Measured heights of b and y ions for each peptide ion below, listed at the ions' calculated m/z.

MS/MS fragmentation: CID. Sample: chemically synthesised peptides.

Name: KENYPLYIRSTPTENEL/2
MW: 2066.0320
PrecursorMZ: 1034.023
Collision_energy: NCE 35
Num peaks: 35
372.188 2 b3
375.187 1 y3
535.251 9 b4
589.322 1 b9++
632.304 2 b5
661.833 1 y11++
683.362 2 b11++
702.330 27 y6
718.375 1 y12++
745.388 7 b6
766.901 3 y13++
782.412 5 b13++
803.378 5 y7
846.933 24 b14++
848.433 2 y14++
890.410 3 y8
903.955 18 b15++
905.455 2 y15++
908.451 10 b7
968.476 49 b16++
969.976 11 y16++
1021.535 8 b8
1046.511 27 y9
1159.595 27 y10
1177.636 8 b9
1264.668 5 b10
1322.659 26 y11
1365.716 27 b11
1435.743 10 y12
1532.796 100 y13
1563.817 1 b13
1692.859 4 b14
1695.859 9 y14
1809.902 10 y15
1938.944 5 y16

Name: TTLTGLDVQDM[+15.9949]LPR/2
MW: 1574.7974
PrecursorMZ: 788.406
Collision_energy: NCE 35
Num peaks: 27
272.172 28 y2
316.187 1 b3
385.256 17 y3
417.234 8 b4
474.256 4 b5
532.291 16 y4
551.782 22 y9++
580.292 1 y10++
587.340 16 b6
630.816 25 y11++
647.318 42 y5
687.358 54 y12++
702.367 17 b7
737.882 2 y13++
775.377 72 y6
801.435 8 b8
874.445 37 y7
929.494 13 b9
989.472 100 y8
1044.521 8 b10
1102.556 22 y9
1159.578 50 y10
1191.556 10 b11
1260.625 22 y11
1304.640 29 b12
1373.709 3 y12
1401.693 1 b13

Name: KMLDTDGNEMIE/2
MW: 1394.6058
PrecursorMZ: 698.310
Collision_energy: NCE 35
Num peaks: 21
261.145 11 y2
373.227 3 b3
392.185 5 y3
488.254 8 b4
502.721 7 b9++
521.228 4 y4
568.242 26 b10++
589.301 5 b5
624.784 100 b11++
635.271 6 y5
704.328 2 b6
761.350 4 b7
807.319 3 y7
875.393 5 b8
908.367 6 y8
1004.435 12 b9
1023.394 4 y9
1135.476 38 b10
1136.478 21 y10
1248.560 14 b11
1267.518 1 y11

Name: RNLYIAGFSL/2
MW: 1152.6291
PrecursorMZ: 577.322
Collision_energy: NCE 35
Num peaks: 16
219.134 37 y2
366.202 6 y3
384.235 3 b3
394.724 4 b7++
423.224 10 y4
468.259 24 b8++
494.261 29 y5
511.775 100 b9++
547.299 13 b4
607.345 9 y6
660.383 32 b5
731.420 21 b6
770.408 2 y7
788.441 11 b7
935.510 64 b8
1022.542 4 b9